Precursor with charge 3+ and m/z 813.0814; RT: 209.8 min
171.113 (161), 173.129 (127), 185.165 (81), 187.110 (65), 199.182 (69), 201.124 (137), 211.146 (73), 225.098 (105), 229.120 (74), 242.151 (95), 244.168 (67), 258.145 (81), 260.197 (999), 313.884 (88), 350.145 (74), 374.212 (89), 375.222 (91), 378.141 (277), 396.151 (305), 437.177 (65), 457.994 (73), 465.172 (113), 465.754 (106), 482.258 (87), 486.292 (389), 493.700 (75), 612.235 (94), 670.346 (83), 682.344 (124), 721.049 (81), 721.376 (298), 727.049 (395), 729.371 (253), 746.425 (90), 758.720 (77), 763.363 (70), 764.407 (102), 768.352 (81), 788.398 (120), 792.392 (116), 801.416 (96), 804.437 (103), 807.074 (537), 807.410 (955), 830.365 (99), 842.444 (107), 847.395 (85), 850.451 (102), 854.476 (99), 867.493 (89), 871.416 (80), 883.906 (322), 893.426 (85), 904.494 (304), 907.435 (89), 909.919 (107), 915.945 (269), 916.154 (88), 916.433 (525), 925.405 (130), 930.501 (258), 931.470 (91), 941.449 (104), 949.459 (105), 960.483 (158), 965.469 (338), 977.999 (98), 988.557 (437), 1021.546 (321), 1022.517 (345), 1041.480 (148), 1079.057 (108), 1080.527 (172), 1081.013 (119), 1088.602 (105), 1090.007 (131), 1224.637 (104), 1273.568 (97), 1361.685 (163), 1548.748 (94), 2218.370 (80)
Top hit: EEHSFTVMEFVLPRFNVDLK (high)
Modified residues: none; Molecular formula: C112H169N27O32S; Precursor error: +3.1 ppm; Cleavages seen: 7 of 19
Peak identities:
- y2 +LK, 260.20
- y3 +D, 375.22
- y8, 988.56
- y13++, 804.44
- y15++ +TV, 904.49
- y17++ +SF, 1021.55
- y18+++ +H, 727.05
- b3 +EEH, 396.15
- b7, 830.37
- b3-H2O, 378.14
- b4-H2O, 465.17
- b5-H2O, 612.24
- b18-H2O++, 1080.53
- b18-NH3++, 1081.01
- parent-H2O+++, 807.07
- parent-NH3+++, 807.41
- PRFNVD internal, 729.37

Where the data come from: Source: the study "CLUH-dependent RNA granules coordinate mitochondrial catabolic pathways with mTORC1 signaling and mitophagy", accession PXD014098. Sample origin: Mus musculus. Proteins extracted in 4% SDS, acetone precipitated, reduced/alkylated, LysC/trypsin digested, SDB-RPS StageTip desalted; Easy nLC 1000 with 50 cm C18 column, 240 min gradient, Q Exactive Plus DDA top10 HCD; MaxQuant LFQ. The digesting enzyme was trypsin. Tandem mass spectra were obtained by HCD.